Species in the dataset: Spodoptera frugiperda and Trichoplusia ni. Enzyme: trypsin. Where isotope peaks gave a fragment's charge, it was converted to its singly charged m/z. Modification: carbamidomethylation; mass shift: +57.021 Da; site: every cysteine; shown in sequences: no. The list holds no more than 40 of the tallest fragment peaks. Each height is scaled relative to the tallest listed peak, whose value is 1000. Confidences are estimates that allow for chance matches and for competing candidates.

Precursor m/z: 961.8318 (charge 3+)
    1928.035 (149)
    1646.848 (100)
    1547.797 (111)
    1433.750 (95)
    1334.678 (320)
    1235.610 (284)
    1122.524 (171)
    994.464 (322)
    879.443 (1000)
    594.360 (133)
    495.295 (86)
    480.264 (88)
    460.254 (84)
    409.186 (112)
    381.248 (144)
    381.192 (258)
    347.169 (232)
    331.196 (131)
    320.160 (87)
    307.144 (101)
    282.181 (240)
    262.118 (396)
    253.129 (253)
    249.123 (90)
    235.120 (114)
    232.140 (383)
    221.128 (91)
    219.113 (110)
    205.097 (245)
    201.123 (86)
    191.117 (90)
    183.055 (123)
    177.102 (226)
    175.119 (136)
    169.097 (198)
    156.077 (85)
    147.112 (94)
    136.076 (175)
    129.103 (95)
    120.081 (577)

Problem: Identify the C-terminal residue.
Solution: Arginine, symbol R.

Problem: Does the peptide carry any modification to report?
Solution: Yes, modified as follows: deamidation on N19.

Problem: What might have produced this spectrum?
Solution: GFGFVTFAEPALVNVVLQN(deam)GPHQLDGR [very high]

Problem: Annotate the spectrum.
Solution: 120.081 [F immonium] | 169.097 [int. PA] | 175.119 [y1] | 177.102 [a2] | 191.117 [int. FA-CO] | 201.123 [int. VT] | 205.097 [b2] | 219.113 [int. FA] | 221.128 [int. TF-CO] | 232.140 [y2] | 235.120 [int. PH] | 249.123 [int. TF] | 262.118 [b3] | 282.181 [int. PAL] | 320.160 [int. TFA] | 347.169 [y3] | 381.192 [a4] | 381.248 [int. PALV] | 409.186 [b4] | 460.254 [y4] | 495.295 [int. PALVN] | 594.360 [int. PALVNV] | 879.443 [y8] | 994.464 [y9] | 1122.524 [y10] | 1235.610 [y11] | 1334.678 [y12] | 1433.750 [y13] | 1547.797 [y14] | 1646.848 [y15] | 1928.035 [y18]

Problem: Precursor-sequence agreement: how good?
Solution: That is an error of +0.7 ppm, since the calculated m/z is 961.8311.